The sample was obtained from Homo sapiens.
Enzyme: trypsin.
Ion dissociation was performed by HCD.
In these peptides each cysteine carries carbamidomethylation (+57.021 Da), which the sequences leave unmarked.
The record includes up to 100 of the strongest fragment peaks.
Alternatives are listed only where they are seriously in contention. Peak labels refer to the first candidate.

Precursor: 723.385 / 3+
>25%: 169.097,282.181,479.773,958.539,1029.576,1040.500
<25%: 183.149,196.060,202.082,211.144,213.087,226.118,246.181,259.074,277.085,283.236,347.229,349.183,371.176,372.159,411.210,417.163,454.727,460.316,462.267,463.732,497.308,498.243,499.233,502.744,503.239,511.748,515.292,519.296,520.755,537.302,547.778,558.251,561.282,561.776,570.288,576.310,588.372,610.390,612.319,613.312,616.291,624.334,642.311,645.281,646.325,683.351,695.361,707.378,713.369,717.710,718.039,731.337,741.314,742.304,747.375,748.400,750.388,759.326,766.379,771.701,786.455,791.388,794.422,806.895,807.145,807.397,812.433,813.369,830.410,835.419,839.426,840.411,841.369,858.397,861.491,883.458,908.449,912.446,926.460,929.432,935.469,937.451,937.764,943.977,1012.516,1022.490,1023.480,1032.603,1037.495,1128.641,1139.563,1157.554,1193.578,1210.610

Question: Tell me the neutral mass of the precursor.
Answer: The neutral mass is 2167.133 Da, from (m/z − 1.00728) × 3.

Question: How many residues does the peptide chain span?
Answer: Residue count: 21.

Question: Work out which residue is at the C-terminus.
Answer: Lysine, K.

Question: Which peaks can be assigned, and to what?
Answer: {"y2 +VK": 246.18, "y3 +T": 347.23, "y4 +I": 460.32, "y5 +Q": 588.37, "y6 +C": 748.40, "y7 +L": 861.49, "y8 +P": 958.54, "y8++": 479.77, "y9 +A": 1029.58, "y9++": 515.29, "y10 +V": 1128.64, "y18++": 943.98, "b2 +PA": 169.10, "b3 +L": 282.18, "b6 +PGT": 537.30, "b7 +S": 624.33, "b9 +TN": 839.43, "b10 +S": 926.46, "b11 +N": 1040.50, "b12 +V": 1139.56, "b13 +A": 1210.61, "y18-NH3++": 935.47, "b6-H2O": 519.30, "b8-H2O": 707.38, "b10-H2O": 908.45, "b11-H2O": 1022.49, "b11-NH3": 1023.48, "b13-NH3": 1193.58, "precursor-NH3+++": 717.71, "internal LP-CO": 183.15, "internal NS": 202.08, "internal LP": 211.14, "internal PLC": 371.18, "internal PLCQ": 499.23, "internal PGTSTN": 558.25, "internal PLCQI": 612.32, "internal PLCQIT": 713.37, "precursor-NH3+++ isotope": 718.04}

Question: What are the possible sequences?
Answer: PALPGTSTNSNVAPLCQITVK, probability 0.99

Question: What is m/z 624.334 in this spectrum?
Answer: The ion observed at m/z 624.334 is b7. It represents the first 7 residues (PALPGTS), charge 1+.

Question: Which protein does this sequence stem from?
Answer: Zinc finger and BTB domain-containing protein 38 (ZBTB38, Q8NAP3), residues 822 to 842.